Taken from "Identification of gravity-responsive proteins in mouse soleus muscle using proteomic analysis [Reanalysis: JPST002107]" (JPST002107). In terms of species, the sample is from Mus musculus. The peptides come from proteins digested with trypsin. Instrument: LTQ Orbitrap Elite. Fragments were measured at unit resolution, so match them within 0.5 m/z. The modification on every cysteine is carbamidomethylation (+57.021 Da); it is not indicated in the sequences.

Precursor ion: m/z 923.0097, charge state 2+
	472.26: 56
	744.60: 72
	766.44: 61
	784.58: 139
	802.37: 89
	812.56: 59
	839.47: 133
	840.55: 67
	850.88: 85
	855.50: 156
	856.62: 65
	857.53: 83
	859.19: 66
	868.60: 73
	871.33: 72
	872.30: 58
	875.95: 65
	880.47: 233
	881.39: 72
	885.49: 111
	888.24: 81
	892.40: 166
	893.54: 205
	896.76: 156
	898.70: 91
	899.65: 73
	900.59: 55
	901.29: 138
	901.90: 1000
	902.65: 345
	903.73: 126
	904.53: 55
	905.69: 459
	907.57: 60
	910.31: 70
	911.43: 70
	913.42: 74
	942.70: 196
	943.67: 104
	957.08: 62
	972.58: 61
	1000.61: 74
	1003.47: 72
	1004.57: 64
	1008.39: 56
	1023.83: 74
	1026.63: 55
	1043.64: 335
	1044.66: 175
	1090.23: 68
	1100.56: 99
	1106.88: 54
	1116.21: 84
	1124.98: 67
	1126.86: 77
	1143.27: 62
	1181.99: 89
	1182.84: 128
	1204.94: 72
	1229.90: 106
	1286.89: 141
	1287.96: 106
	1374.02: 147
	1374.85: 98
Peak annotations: 784.58: b(8)-H2O, 802.37: b(8), 855.50: y(7), 856.62: y(7) iso1, 885.49: b(9)-H2O, 942.70: y(8), 943.67: y(8) iso1, 972.58: b(10)-H2O, 1043.64: y(9), 1044.66: y(9) iso1, 1229.90: y(10), 1286.89: y(11), 1287.96: y(11) iso1, 1374.02: y(12) or b(13)
Suggested sequence: LTGSLSGWTSPK(carb)DVILK
Confidence in the match: tentative